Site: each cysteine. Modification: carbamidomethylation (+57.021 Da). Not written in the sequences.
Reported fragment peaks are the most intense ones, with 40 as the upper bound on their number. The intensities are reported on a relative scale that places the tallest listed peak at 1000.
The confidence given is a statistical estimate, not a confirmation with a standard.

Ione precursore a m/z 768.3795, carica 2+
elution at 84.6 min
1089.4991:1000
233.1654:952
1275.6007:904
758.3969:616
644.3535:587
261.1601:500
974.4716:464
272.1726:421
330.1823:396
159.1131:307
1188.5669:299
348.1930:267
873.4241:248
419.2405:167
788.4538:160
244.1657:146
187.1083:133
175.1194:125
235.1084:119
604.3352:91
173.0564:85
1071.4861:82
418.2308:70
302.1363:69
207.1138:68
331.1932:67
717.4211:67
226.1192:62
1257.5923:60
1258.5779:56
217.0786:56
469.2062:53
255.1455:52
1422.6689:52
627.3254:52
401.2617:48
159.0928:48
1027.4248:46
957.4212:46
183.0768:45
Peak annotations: 159.1131 is internal-SV-CO | 175.1194 is y1+ | 187.1083 is internal-SV | 207.1138 is internal-FS-CO | 226.1192 is internal-PQ | 233.1654 is a2+ | 235.1084 is internal-FS | 255.1455 is y2-NH3+ | 261.1601 is b2+ | 272.1726 is y2+ | 302.1363 is internal-SVD | 330.1823 is b3-H2O+ | 348.1930 is b3+ | 419.2405 is y3+ | 627.3254 is y5-NH3+ | 644.3535 is y5+ | 758.3969 is y6+ | 873.4241 is y7+ | 974.4716 is y8+ | 1071.4861 is y9-H2O+ | 1089.4991 is y9+ | 1188.5669 is y10+ | 1257.5923 is y11-H2O+ | 1258.5779 is y11-NH3+ | 1275.6007 is y11+ | 1422.6689 is y12+
Candidate: LFSVDTDNPQFPR (99%)
Mods: none
Molecular formula: C69H102N18O22
Theoretical neutral mass: 1534.7416 Da
Share of listed intensity explained: 89%
Bond coverage: 11 of 12
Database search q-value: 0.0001
Source protein: Peptidase metallopeptidase domain-containing protein (100144547, A0A8R2G916)
Location: 512-524
Measured neutral mass: 1534.744 Da

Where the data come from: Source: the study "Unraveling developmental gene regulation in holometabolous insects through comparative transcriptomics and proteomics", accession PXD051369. The specimen is from Bombyx mori. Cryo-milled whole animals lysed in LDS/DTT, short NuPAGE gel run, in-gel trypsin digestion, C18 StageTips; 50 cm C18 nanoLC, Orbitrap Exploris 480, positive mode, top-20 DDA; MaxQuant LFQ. Sample conditions: material: whole animal; time: pupa, day 3 post-pupation; stage: pupa. For digestion, trypsin was used. The measurements used Orbitrap Exploris 480 as the mass spectrometer and HCD for fragmentation.